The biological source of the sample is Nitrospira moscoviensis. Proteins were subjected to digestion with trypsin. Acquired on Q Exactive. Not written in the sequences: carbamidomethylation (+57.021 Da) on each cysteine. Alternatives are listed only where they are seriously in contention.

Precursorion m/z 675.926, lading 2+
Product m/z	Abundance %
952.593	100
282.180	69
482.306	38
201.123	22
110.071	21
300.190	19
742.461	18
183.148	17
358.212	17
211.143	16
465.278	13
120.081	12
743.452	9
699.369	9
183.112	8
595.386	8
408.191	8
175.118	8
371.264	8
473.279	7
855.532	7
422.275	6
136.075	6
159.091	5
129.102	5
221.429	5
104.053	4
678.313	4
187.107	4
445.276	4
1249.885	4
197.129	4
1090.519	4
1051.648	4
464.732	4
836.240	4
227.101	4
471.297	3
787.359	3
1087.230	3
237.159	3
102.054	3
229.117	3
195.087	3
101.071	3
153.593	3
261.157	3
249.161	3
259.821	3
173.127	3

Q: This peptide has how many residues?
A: 12 residues in total.

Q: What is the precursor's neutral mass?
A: The value is 1349.837 Da, the product of (m/z − 1.00728) and 2.

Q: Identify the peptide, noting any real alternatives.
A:
1. ISVVPLFIPPLR	high

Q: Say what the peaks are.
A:
175.118 y1
482.306 y4
595.386 y5
742.461 y6
952.593 y8
201.123 b2
300.190 b3
465.278 y4-NH3
183.112 b2-H2O
282.180 b3-H2O
173.127 a2
183.148 int PL-CO
187.107 int SV
197.129 int VP
211.143 int PL
261.157 int LF
358.212 int PLF
471.297 int PLFI
120.081 immonium F